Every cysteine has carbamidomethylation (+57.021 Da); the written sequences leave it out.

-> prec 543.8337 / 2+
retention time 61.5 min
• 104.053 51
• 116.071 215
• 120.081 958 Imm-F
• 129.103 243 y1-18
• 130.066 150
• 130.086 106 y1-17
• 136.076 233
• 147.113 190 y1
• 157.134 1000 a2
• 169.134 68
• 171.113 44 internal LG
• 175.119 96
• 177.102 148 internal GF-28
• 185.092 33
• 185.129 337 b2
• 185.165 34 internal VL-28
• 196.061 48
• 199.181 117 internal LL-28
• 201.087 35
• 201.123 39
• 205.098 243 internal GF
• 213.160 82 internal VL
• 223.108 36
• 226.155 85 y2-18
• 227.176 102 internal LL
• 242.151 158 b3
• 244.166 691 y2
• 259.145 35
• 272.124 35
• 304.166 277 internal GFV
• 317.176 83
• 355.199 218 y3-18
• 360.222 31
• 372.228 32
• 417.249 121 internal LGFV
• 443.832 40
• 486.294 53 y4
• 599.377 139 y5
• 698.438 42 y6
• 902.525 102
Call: ALGFVLLEPK
Chance of being right: 99%
Other candidates: none found
Modified residues: none | Chemical formula: C53H87N11O13 | Precursor error: +4.0 ppm | Bonds covered: 7 of 9 | Source protein: AlwI restriction endonuclease (HMPREF9195_00331, A0AA87NUA6) | Residues: 78-87

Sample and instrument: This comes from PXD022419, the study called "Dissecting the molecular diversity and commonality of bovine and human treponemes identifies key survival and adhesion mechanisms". Recorded for this sample: material: cell pellet. Proteins were digested with trypsin. Note that the instrument was Q Exactive.